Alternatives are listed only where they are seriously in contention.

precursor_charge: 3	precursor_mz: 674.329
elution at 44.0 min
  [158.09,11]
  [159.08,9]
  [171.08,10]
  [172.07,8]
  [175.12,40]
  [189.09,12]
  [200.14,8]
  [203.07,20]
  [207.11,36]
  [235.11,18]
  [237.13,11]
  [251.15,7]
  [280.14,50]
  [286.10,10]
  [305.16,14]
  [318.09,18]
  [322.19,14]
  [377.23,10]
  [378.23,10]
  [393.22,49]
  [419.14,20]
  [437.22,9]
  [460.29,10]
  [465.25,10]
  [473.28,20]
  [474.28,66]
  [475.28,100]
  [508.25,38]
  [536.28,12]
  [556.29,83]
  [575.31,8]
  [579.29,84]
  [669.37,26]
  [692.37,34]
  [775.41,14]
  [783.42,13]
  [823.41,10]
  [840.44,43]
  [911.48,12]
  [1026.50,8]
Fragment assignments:
| m/z | ion |
|---|---|
| 175.12 | y1 |
| 322.19 | y2 |
| 556.29 | y4 |
| 669.37 | y5 |
| 783.42 | y6 |
| 840.44 | y7 |
| 911.48 | y8 |
| 1026.50 | y9 |
| 280.14 | b2 |
| 393.22 | b3 |
| 508.25 | b4 |
| 579.29 | b5 |
| 692.37 | b6 |
| 158.09 | y1-NH3 |
| 305.16 | y2-NH3 |
| 823.41 | y7-NH3 |
| 775.41 | b7-H2O |
| 171.08 | int. TS-H2O |
| 172.07 | int. GN |
| 189.09 | int. TS |
| 203.07 | int. SD |
| 207.11 | int. YA-CO |
| 235.11 | int. YA |
| 251.15 | int. HL |
| 318.09 | int. SDD |
| 419.14 | int. TSDD |
| 437.22 | int. HLDA |
Putative IDs:
- [Carbamyl]-VHLDAITSDDAGNIYAFR [0.90]
Modified residues: carbamylation on the N-terminus; Bonds covered: 13 of 17; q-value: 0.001

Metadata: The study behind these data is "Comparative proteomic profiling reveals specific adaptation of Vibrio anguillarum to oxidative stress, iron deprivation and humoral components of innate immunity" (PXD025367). Recorded for this sample: organism: Vibrio anguillarum. Proteolytic enzyme: trypsin. Instrument: Q Exactive; fragmentation: HCD.